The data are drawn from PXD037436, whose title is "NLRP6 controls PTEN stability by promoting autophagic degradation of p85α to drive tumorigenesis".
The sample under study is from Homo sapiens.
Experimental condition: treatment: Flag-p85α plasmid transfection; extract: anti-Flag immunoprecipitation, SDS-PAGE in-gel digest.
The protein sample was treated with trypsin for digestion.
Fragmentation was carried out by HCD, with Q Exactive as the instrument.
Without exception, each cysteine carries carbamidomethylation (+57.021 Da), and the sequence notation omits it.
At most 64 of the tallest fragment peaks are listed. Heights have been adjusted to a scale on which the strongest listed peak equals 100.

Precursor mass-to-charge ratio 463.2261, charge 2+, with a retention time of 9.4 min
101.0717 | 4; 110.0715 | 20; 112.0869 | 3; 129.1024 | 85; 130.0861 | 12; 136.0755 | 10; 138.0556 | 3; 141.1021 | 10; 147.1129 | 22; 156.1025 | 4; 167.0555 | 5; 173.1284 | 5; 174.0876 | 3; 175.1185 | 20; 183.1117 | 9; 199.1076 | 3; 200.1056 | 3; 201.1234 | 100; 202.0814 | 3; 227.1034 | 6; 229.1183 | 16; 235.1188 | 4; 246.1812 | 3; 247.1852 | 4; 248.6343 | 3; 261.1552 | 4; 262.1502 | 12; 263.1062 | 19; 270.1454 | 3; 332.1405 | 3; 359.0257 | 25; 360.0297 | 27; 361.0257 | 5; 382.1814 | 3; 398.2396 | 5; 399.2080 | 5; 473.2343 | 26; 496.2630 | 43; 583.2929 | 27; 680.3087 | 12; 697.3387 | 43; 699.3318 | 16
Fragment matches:
110.0715: imm(H)
112.0869: imm(R-NH3)
174.0876: int. NS-CO
175.1185: y1
201.1234: a2
202.0814: int. NS
229.1183: b2
235.1188: int. PH
248.6343: y4++
262.1502: y2
382.1814: y3-NH3
399.2080: y3
496.2630: y4
583.2929: y5
680.3087: y6-NH3
697.3387: y6
Sequences that fit:
#1 DLNSPHSR - 0.99
Modified residues: none
Calculated monoisotopic mass: 924.4413 Da
Mass error: -4.0 ppm
Intensity explained: 50%
Bonds covered: 6 of 7
Organism: Homo sapiens